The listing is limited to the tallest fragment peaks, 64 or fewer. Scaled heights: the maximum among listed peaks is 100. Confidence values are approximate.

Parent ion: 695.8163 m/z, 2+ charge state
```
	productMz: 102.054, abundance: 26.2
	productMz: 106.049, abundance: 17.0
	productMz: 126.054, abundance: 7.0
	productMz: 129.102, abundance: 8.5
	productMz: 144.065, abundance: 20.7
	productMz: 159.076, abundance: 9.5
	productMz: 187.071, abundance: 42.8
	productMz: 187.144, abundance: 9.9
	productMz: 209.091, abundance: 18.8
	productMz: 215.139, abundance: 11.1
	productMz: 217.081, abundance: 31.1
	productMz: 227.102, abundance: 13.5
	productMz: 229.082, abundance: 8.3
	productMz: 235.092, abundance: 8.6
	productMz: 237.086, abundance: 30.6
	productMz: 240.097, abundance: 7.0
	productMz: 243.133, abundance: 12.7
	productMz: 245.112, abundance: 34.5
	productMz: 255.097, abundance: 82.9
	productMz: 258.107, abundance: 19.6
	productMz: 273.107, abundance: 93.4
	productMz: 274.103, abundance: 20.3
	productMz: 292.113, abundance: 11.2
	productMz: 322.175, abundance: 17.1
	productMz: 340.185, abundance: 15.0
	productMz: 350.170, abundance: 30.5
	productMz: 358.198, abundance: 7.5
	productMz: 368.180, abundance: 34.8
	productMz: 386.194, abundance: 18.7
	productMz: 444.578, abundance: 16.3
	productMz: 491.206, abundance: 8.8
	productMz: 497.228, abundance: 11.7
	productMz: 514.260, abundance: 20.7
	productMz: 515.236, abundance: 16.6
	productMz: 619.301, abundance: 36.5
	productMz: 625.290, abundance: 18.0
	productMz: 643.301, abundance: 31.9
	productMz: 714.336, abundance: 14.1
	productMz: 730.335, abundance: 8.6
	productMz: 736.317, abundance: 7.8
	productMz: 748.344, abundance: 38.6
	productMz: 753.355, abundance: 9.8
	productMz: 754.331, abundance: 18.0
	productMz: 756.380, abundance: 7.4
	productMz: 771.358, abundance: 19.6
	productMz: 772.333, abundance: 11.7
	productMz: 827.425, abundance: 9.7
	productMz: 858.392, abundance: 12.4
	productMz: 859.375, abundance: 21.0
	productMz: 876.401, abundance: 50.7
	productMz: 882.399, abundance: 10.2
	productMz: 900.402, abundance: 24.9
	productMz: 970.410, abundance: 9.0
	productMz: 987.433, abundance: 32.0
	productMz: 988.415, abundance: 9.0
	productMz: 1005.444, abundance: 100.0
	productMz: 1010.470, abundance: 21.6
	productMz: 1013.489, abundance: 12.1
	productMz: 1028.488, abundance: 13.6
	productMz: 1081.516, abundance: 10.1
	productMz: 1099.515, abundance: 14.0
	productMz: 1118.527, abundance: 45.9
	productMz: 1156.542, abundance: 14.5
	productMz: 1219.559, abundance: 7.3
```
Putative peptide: [+42.0106]-ETIEQEKQAGES [secure]
Modified residues: acetylation on the N-terminus
Elemental formula: C56H91N15O26
Monoisotopic mass: 1389.6260 Da
Intensity explained: 75%
Protein: Thymosin beta-4 (TMSB4X, P62328)
Residues: 33-44
Neutral mass: 1389.618 Da
Order taken from the database: none
Ion assignments:
106.049	y1
235.092	y2
292.113	y3
491.206	y5
619.301	y6
748.344	y7
876.401	y8
1005.444	y9
1118.527	y10
1219.559	y11
273.107	b2
386.194	b3
515.236	b4
772.333	b6
1028.488	b8
1099.515	b9
1156.542	b10
217.081	y2-H2O
274.103	y3-H2O
730.335	y7-H2O
858.392	y8-H2O
859.375	y8-NH3
987.433	y9-H2O
988.415	y9-NH3
255.097	b2-H2O
368.180	b3-H2O
497.228	b4-H2O
754.331	b6-H2O
1010.470	b8-H2O
1081.516	b9-H2O
144.065	a1
245.112	a2
358.198	a3
159.076	GE-CO internal
187.071	GE internal
187.144	TI-CO internal
215.139	TI internal
240.097	EQ-H2O internal
243.133	IE internal
258.107	EQ internal
514.260	QEKQ internal
102.054	Imm-E

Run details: Source organism: Homo sapiens. The spectra were recorded with HCD fragmentation.